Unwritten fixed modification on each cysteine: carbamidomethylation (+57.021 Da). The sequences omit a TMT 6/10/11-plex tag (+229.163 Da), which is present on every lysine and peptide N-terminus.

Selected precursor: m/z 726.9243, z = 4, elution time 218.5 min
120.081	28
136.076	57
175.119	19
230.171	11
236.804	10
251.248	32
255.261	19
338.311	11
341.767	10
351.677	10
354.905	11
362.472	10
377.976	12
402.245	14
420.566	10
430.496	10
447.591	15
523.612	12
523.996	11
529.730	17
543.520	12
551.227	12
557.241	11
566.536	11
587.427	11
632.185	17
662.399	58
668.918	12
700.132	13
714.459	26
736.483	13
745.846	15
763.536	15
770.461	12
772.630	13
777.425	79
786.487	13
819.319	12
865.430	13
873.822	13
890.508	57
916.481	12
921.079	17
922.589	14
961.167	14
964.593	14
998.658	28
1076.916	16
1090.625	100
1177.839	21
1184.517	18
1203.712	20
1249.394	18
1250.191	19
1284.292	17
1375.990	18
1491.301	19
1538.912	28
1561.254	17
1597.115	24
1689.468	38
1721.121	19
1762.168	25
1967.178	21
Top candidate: KPLHYAAELGYISIIDFLVQR (good)
Modifications: only the fixed ones | Molecular formula: C132[13C]8H220N30[15N]2O34 | Monoisotopic mass: 2903.6679 Da | Explained intensity: 37% | Species: Mytilus galloprovincialis | Precursor neutral mass: 2903.668 Da | Residues the ladder does not order: P2-G10, S13-I14, F17-L18, V19-Q20
Peak annotations: {"y9": 1090.625, "y6": 777.425, "y5": 662.399, "y7": 890.508, "imm(Y)": 136.076, "imm(F)": 120.081, "b10": 1538.912, "y10": 1203.712, "y1": 175.119, "y3": 402.245, "cleaved tag": 230.171, "b1": 587.427}

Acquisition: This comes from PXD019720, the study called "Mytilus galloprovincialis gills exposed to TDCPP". Sample species: Mytilus galloprovincialis. Conditions of this sample: run type: fraction series; material: gills; mixed conditions: control, solvent control (acetone) and TDCPP 10 µg/L at 7 and 28 days; extract: high pH reversed-phase peptide fraction; fraction: fraction 8. Cleaved with trypsin. Acquisition was done on LTQ Orbitrap Elite.